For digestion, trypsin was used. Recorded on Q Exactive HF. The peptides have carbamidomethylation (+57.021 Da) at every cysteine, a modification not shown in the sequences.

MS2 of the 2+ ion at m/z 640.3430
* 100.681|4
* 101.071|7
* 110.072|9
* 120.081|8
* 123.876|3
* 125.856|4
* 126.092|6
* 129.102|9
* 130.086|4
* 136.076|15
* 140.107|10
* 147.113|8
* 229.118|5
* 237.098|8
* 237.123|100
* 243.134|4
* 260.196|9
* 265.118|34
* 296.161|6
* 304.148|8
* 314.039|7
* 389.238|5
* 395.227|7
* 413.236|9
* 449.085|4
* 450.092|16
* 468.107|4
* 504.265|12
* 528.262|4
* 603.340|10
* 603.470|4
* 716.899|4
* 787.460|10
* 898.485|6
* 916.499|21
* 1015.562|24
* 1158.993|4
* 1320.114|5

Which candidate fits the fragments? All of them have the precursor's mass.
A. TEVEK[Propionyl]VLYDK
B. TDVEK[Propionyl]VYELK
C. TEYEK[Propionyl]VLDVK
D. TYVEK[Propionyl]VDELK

D (TYVEK[Propionyl]VDELK). Looking at matched b and y ions, we get 1 for A, 3 for B, 1 for C and 9 for D.

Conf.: fairly high, 90%
Interpreted peaks: 147.113 y1; 260.196 y2; 389.238 y3; 504.265 y4; 603.340 y5; 787.460 y6; 916.499 y7; 1015.562 y8; 265.118 b2; 129.102 y1-H2O; 130.086 y1-NH3; 898.485 y7-H2O; 237.123 a2; 229.118 internal VE; 243.134 internal EL; 136.076 immonium Y